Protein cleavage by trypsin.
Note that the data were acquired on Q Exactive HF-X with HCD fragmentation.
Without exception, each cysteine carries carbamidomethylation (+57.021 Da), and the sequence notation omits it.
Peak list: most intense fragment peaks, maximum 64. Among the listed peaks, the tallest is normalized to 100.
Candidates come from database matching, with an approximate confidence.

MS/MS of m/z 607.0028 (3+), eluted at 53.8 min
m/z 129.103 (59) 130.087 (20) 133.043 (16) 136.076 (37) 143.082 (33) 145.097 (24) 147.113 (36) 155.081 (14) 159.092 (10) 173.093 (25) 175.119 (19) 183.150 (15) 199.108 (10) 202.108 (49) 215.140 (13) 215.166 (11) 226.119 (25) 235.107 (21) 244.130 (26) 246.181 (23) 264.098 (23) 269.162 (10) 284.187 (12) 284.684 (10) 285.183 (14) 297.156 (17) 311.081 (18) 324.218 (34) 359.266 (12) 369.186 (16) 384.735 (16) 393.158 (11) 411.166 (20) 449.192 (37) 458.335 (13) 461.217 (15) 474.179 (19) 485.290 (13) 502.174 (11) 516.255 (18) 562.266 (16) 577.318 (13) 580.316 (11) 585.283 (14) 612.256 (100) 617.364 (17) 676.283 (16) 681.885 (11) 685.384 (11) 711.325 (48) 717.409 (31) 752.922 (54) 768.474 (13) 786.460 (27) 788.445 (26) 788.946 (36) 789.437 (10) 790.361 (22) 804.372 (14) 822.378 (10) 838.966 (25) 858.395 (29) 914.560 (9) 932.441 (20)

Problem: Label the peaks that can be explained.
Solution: 129.103 [y1-H2O] | 752.922 [y14^2] | 136.076 [immonium Y] | 147.113 [y1] | 788.946 [y15^2 iso1] | 143.082 [b2] | 717.409 [y13^2] | 244.130 [b3] | 788.445 [y15^2] | 838.966 [y16^2] | 226.119 [b3-H2O] | 246.181 [y2] | 130.087 [y1-NH3] | 297.156 [b4-H2O] | 617.364 [y11^2] | 384.735 [y7-H2O^2] | 458.335 [y4] | 359.266 [y3] | 681.885 [y12^2] | 914.560 [y8]

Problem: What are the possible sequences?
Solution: AATAAAEYGVKNVDVLVK
Est. probability: 99%
Could also be: none

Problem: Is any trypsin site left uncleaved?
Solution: 1 altogether: after K11.

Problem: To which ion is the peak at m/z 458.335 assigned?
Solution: The m/z 458.335 peak is y4, meaning the last 4 residues (VLVK), charge 1+.

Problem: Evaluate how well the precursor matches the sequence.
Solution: Error in ppm: -1.2 (calculated m/z 607.0035).